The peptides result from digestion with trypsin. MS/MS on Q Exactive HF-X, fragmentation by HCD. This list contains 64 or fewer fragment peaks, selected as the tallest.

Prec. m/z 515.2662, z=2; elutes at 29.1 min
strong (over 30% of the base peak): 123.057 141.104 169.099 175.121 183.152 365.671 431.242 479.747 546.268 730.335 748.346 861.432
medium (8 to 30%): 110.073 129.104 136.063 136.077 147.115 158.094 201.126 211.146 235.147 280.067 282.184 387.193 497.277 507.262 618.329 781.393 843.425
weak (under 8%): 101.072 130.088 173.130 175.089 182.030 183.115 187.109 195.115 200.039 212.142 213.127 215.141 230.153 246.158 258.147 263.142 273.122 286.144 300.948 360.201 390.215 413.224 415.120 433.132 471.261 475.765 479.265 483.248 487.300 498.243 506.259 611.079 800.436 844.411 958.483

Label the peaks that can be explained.
748.35: y6
169.10: b2
141.10: a2
861.43: y7
183.15: internal PI-CO
365.67: y6-H2O++
546.27: y5
730.34: y6-H2O
175.12: y1
479.75: y8++
431.24: y4
211.15: internal PI
843.43: y7-H2O
282.18: b3
158.09: y1-NH3
413.22: internal PIW(ox)
958.48: y8
506.26: precursor-H2O++
360.20: y3
844.41: y7-NH3
246.16: y2

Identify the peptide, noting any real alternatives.
APIW(ox)DANAR
Assignment confidence: high

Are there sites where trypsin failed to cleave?
Zero missed sites.